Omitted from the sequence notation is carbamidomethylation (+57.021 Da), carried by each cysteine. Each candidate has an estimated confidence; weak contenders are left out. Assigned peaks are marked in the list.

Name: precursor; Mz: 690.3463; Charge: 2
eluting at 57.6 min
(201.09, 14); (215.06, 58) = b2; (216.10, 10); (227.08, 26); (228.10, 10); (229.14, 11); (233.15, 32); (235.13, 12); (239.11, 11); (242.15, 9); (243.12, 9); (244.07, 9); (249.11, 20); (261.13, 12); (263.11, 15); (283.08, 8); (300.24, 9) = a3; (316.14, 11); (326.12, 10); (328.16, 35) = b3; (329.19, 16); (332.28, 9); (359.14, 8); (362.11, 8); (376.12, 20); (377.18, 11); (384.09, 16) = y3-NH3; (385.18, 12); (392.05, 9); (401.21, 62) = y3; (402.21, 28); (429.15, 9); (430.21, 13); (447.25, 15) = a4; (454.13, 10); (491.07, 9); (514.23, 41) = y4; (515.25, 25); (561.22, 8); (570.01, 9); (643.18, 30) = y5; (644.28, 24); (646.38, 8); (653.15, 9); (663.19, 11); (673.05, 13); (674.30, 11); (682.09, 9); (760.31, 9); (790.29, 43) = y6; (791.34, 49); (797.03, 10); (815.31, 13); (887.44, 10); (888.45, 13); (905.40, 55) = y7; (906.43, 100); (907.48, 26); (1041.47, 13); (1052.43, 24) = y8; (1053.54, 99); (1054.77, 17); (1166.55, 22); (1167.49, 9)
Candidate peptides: {"VDLFDFELPER": 0.99}
Modifications: none
Monoisotopic mass: 1378.6769 Da
Share of listed intensity explained: 30%
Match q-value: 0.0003
Protein match: S-adenosylmethionine:tRNA ribosyltransferase-isomerase (queA, O32054)
Species: Bacillus subtilis
Measured neutral mass: 1378.678 Da
Residues whose order the peaks leave open: V1-D2, P9-R11

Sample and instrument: Source organism: Bacillus subtilis subsp. subtilis NCIB 3610 = ATCC 6051 = DSM 10. Conditions of this sample: strain: NCIB 3610; material: pellicle biofilm cells; time: 28 h. The proteins underwent trypsin digestion. Tandem mass spectra were obtained by HCD. Low-resolution MS/MS; allow 0.5 m/z on fragment masses.